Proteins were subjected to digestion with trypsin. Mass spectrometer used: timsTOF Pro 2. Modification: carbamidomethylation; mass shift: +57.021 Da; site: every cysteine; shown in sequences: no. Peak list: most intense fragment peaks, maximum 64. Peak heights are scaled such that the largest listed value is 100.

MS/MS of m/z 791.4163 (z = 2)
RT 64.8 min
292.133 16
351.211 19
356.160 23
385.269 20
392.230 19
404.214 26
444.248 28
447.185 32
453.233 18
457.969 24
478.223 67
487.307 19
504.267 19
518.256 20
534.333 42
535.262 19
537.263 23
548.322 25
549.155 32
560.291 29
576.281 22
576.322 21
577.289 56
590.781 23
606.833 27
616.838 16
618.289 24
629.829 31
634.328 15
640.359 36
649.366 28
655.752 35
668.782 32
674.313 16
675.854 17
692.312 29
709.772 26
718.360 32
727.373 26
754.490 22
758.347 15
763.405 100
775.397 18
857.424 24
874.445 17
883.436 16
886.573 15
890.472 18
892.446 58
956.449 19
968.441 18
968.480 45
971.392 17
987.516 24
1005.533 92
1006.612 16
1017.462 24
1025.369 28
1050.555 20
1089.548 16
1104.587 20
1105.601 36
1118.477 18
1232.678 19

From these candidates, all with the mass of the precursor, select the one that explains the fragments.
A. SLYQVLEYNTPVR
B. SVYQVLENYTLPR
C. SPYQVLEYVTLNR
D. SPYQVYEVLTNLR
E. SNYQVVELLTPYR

Best fit: B

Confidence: 99%
Ions assigned:
| m/z | ion |
|---|---|
| 763.405 | y_6 |
| 1005.533 | y_8 |
| 478.223 | b_4 |
| 892.446 | y_7 |
| 577.289 | b_5 |
| 649.366 | y_5 |
| 987.516 | y_8-H2O |
| 1104.587 | y_9 |
| 1232.678 | y_10 |
| 874.445 | y_7-H2O |
| 616.838 | y_10^2 |